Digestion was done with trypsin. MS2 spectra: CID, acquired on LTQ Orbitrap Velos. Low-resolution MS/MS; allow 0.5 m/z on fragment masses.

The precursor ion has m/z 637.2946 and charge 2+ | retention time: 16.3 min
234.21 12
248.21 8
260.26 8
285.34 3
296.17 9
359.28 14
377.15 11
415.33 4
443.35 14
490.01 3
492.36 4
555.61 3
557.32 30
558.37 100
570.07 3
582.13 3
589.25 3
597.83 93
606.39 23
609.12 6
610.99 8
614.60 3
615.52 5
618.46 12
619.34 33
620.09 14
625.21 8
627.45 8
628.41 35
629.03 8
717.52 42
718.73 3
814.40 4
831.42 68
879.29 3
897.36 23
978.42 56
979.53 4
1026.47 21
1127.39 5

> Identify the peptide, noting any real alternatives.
{"GTHFNPQDETK": "firm"}

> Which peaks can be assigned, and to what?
{"y9++": 558.37, "y7": 831.42, "y8": 978.42, "y6": 717.52, "p-H2O++": 628.41, "b5": 557.32, "b8": 897.36, "b9": 1026.47, "y5": 620.09, "y6++ or y3-H2O": 359.28, "b4": 443.35, "y3": 377.15, "b3": 296.17, "y2": 248.21, "y10++": 609.12, "b10": 1127.39, "a4": 415.33, "y4": 492.36, "y7-NH3": 814.40, "y8 isotope": 979.53, "b8-H2O": 879.29, "y8++": 490.01}

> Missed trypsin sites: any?
There are none.

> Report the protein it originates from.
Glucose-methanol-choline oxidoreductase N-terminal domain-containing protein (BN1723_015435, A0A0G4MXX7), residues 632 to 642 (shared; other genes: 5).

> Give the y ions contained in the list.
y2, y3, y4, y5, y6, y7, y8, y9 and y10.